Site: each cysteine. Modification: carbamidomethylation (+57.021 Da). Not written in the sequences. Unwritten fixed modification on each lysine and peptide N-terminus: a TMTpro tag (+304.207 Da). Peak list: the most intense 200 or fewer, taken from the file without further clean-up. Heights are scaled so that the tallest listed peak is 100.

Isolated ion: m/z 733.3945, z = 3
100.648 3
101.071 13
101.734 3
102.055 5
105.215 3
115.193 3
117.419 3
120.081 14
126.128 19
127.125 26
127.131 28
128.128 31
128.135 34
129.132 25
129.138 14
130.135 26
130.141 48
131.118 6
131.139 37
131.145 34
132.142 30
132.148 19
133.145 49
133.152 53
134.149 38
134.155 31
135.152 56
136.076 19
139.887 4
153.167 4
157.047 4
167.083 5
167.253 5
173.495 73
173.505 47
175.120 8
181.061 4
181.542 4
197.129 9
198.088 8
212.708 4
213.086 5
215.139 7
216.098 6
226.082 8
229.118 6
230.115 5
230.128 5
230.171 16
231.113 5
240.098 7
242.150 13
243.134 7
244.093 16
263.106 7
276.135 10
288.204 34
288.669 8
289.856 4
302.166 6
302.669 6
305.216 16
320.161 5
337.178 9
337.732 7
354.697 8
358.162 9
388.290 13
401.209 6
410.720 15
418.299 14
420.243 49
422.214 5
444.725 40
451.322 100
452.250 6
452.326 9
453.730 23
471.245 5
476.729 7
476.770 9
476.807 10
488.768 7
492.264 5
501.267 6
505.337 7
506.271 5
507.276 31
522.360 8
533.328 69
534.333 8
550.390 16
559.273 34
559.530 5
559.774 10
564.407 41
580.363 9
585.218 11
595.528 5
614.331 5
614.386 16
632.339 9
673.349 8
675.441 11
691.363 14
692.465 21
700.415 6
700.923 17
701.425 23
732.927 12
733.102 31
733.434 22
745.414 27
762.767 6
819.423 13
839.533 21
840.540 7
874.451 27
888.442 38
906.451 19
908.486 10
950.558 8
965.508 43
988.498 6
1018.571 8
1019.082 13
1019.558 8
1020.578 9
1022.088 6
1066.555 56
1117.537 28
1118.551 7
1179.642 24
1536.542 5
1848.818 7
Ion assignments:
y1	175.120
y2	288.204
y5	632.339
y7	908.486
y8	965.508
y9	1066.555
y10	1179.642
b1	420.243
b2	507.276
b4	691.363
b5	819.423
b6	906.451
y5-H2O	614.331
b4-H2O	673.349
b6-H2O	888.442
imm Q	101.071
imm Y	136.076
intact tag	305.216
reporter	126.128
reporter	127.125
reporter	127.131
reporter	128.128
reporter	128.135
reporter	129.132
reporter	129.138
reporter	130.135
reporter	130.141
reporter	131.139
reporter	131.145
reporter	132.142
reporter	132.148
reporter	133.145
reporter	133.152
reporter	134.149
reporter	134.155
reporter	135.152
ID: DSPSQSLLTGYIQTDLR [99%]
Modifications: only the fixed ones; Matched intensity: 45%; Cleavages seen: 12 of 16; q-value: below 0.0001; Organism: Mus musculus; Residues the ladder does not order: P3-S4, Y11-I12, Q13-D15

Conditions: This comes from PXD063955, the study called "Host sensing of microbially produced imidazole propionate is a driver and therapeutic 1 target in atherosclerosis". Species of origin: Mus musculus. The sample was digested using trypsin. Which instrument and fragmentation? Orbitrap Fusion and HCD.